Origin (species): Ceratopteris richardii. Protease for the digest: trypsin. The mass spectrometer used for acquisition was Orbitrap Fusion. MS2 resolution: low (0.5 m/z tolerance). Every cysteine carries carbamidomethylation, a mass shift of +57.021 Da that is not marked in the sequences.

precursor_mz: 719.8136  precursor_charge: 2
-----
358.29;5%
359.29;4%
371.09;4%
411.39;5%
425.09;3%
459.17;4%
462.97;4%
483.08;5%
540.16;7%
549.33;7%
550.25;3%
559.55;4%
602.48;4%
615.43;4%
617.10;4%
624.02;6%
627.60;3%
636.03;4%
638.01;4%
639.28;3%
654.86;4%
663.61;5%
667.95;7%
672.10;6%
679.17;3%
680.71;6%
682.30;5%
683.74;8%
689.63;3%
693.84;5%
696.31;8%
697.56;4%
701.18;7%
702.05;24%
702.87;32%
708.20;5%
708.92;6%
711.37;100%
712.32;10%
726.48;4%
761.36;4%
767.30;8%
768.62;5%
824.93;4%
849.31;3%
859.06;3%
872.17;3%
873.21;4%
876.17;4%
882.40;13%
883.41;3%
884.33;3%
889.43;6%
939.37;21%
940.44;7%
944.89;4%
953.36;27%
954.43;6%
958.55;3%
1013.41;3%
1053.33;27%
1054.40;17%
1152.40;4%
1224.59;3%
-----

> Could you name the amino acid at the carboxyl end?
R, arginine.

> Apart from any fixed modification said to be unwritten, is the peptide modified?
None.

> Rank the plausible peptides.
1. GDNVNGDAFSESAR - 0.99

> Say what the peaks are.
b5-NH3 (483.08) | b6-NH3 (540.16) | y5 (549.33) | y5 13C (550.25) | b7 (672.10) | y6 (696.31) | y7 (767.30) | b9-NH3 (873.21) | y8 (882.40) | y8 13C (883.41) | y9 (939.37) | y9 13C (940.44) | y10 (1053.33) | y10 13C (1054.40) | y11 (1152.40)

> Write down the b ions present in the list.
b7.